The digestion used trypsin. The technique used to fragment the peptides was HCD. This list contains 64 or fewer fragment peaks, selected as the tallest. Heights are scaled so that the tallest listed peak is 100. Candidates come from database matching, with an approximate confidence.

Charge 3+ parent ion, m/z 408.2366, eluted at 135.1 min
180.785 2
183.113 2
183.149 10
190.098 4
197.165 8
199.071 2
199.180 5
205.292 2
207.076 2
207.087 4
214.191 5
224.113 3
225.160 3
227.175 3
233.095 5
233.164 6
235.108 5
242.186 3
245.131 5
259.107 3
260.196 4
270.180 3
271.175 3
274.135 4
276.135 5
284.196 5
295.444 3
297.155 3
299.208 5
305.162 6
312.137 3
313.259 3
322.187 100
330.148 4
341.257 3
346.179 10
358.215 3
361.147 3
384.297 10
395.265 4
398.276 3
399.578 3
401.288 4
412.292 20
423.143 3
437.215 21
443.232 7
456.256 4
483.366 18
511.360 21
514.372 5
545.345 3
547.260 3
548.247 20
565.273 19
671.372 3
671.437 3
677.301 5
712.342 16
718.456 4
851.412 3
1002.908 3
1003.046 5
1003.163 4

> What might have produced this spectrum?
KLGIVFQDFR 99%

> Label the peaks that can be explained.
214.19 → a2+
225.16 → b2-NH3+
242.19 → b2+
270.18 → internal-GIV
274.14 → y4-H2O++
276.14 → internal-FQ
284.20 → internal-LGI
299.21 → b3+
305.16 → y2-NH3+
322.19 → y2+
384.30 → a4+
395.27 → b4-NH3+
412.29 → b4+
437.22 → y3+
483.37 → a5+
511.36 → b5+
547.26 → y4-H2O+
548.25 → y4-NH3+
565.27 → y4+
712.34 → y5+

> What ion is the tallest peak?
The peak at m/z 322.187 belongs to y2+, i.e. the last 2 residues (FR), charge 1+.